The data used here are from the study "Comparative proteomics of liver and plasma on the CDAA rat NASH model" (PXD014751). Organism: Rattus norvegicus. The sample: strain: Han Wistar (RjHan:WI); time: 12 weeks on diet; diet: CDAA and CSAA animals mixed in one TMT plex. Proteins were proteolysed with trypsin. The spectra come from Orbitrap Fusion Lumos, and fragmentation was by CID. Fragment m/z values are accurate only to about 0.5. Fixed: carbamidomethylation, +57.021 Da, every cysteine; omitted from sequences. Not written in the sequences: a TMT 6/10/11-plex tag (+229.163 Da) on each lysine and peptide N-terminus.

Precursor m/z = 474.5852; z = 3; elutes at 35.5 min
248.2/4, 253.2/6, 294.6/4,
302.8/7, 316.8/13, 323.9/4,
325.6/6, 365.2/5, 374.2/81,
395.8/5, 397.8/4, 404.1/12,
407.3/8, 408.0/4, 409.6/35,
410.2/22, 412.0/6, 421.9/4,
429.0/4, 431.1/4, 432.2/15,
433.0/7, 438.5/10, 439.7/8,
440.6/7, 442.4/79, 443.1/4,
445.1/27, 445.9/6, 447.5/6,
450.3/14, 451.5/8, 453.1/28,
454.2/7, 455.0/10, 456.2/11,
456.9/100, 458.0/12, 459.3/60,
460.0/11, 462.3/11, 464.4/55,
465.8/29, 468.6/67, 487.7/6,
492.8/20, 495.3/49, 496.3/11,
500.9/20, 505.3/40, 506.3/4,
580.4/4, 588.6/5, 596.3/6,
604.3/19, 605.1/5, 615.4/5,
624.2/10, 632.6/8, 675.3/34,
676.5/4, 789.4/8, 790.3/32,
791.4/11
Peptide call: QHHDAVTGTAR - very strong, 99%
Modifications: only the fixed ones
Chemical formula: C56[13C]4H97N20[15N]O19
Monoisotopic mass: 1420.7374 Da
Mass error: -2.6 ppm
Bond coverage: 7 of 10
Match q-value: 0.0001
Precursor neutral mass: 1420.734 Da
Order not shown by the fragments: Q1-H2, G8-A10
What each peak is: y5²⁺ (253.2) | y6²⁺ (302.8) | b3²⁺ (316.8) | b4²⁺ (374.2) | y8²⁺ (395.8) | y4 (404.1) | b5²⁺ (409.6) | b6-H2O²⁺ (450.3) | b6²⁺ (459.3) | y9²⁺ (464.4) | precursor-H2O³⁺ (468.6) | b2 (495.3) | b2 isotope (496.3) | b7-H2O²⁺ (500.9) | y5 (505.3) | y5 isotope (506.3) | y6 (604.3) | y6 isotope (605.1) | b10²⁺ (624.2) | y7 (675.3) | y7 isotope (676.5) | y8 (790.3) | y8 isotope (791.4)